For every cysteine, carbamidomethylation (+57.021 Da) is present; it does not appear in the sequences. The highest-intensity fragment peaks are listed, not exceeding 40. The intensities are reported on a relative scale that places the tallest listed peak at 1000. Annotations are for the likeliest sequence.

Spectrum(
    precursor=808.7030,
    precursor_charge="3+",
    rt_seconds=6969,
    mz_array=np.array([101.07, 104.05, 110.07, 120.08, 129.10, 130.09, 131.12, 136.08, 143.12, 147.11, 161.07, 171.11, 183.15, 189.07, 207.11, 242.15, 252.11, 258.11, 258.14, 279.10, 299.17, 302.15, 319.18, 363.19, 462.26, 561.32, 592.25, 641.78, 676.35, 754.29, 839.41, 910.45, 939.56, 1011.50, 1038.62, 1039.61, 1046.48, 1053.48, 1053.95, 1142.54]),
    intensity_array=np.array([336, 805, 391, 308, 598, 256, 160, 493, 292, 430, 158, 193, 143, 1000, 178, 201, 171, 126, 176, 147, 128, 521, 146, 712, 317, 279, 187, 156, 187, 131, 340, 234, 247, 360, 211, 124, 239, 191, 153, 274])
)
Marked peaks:
  147.11 y1
  363.19 y3
  462.26 y4
  561.32 y5
  676.35 y6
  839.41 y7
  910.45 y8
  1011.50 y9
  1142.54 y10
  189.07 b2
  302.15 b3
  592.25 b10++
  641.78 b11++
  129.10 y1-H2O
  130.09 y1-NH3
  258.14 y2-H2O
  161.07 a2
  143.12 GL-CO internal
  171.11 GL internal
  242.15 LQ internal
  252.11 NH internal
  258.11 QE internal
  279.10 YD internal
  299.17 GLQ internal
  101.07 Q immonium
  104.05 M immonium
  110.07 H immonium
  136.08 Y immonium
Peptide candidates:
1. MGLQECVNHNVMTAYDVVSEK (high, 99%)
PTMs: only the fixed ones
Formula: C101H162N28O35S3
Calculated monoisotopic mass: 2423.0920 Da
Precursor mass error: -2.0 ppm
Cleavages seen: 12 of 20
Neutral mass: 2423.087 Da
Residues the ladder does not order: M1-G2, Q4-N10, S19-E20

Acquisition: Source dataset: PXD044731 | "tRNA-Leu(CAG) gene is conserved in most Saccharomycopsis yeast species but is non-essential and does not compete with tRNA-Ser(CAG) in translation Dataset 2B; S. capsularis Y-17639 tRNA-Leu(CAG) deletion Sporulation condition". Species sampled: Saccharomycopsis capsularis. Recorded for this sample: strain: NRRL Y-17639; genotype: tRNA-Leu(CAG) deletion; material: cells; treatment: sporulation condition; medium: YM agar; time: 24 days at 25 °C. Enzyme used for proteolysis: trypsin. The measurements used Q Exactive as the mass spectrometer and HCD for fragmentation.